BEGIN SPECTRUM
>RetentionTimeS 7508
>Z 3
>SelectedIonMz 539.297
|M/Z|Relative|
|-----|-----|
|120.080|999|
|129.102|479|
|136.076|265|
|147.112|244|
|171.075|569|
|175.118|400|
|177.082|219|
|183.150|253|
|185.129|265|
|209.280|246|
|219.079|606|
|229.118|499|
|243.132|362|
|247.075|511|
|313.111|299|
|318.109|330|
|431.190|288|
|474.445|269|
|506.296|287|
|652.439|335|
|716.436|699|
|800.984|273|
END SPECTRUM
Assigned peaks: y1+ (147.112), y4+ (506.296), y6+ (716.436), b2+ (247.075), b3+ (318.109), b4+ (431.190), y1-H2O+ (129.102), a2+ (219.079)
Assignment: DMALLEINPLIVM[Oxidation]K, 0.90
Chemical formula: C72H126N16O21S2; Calculated monoisotopic mass: 1614.8725 Da; Share of listed intensity explained: 40%; Cleavages seen: 6 of 13; Neutral mass: 1614.869 Da; Order not fixed by the main ion series: D1-M2, L5-N8, P9-L10, I11-M13

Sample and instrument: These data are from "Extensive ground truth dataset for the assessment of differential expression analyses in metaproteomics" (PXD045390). Proteins were subjected to digestion with trypsin. Instrument used: Orbitrap Exploris 480. Fragmentation used: HCD.